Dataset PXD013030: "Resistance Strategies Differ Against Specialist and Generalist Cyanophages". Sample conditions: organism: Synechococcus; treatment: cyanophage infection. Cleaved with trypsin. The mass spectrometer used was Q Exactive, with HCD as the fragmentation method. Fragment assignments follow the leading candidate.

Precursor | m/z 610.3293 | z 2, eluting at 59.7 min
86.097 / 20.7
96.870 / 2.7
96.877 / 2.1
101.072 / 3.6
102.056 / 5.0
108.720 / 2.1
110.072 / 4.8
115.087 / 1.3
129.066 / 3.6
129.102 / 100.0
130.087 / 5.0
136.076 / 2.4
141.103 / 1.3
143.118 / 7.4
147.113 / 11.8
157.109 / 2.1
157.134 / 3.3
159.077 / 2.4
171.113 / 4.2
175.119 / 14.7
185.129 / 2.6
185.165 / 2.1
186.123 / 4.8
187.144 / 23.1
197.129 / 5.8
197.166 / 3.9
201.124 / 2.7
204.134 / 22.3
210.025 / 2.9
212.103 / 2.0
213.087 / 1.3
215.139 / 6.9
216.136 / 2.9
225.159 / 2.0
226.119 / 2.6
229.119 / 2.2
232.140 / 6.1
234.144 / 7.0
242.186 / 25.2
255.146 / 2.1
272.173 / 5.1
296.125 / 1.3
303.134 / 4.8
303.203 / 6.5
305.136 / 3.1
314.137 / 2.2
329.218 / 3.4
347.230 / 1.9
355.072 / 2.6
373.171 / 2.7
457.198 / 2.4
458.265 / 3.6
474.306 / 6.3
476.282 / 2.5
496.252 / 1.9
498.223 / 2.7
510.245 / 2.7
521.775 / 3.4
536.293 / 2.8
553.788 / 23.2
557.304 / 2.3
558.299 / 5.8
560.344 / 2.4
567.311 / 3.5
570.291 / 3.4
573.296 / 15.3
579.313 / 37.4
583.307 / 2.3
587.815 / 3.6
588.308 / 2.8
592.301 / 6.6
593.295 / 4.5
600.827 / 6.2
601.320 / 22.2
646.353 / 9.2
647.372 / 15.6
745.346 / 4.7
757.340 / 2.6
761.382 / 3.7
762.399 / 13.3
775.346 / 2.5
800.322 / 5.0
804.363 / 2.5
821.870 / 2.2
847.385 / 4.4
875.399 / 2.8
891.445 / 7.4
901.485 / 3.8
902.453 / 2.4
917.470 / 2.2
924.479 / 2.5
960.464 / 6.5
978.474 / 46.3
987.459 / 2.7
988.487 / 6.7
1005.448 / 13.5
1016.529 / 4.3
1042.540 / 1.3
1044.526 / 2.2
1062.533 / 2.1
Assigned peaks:
m/z 147.113: y1 +K
m/z 204.134: y2 +G
m/z 303.203: y3 +V
m/z 560.344: y6 +GSL
m/z 647.372: y7 +S
m/z 762.399: y8 +N(deam)
m/z 891.445: y9 +E
m/z 978.474: y10 +S
m/z 553.788: y11++ +K
m/z 242.186: b2 +LK
m/z 329.218: b3 +S
m/z 458.265: b4 +E
m/z 573.296: b5 +N(deam)
m/z 1016.529: b10
m/z 129.102: y1-H2O
m/z 130.087: y1-NH3
m/z 186.123: y2-H2O
m/z 960.464: y10-H2O
m/z 225.159: b2-NH3
m/z 601.320: p-H2O++
m/z 86.097: imm(L/I)
m/z 102.056: imm(E)
Top candidate: LKSEN(deam)SGSLVGK
How sure: 99%
Elemental formula: C51H90N14O20 | Theoretical neutral mass: 1218.6456 Da | Mass error: -1.3 ppm | Bonds covered: 9 of 11 | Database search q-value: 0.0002 | Observed mass: 1218.644 Da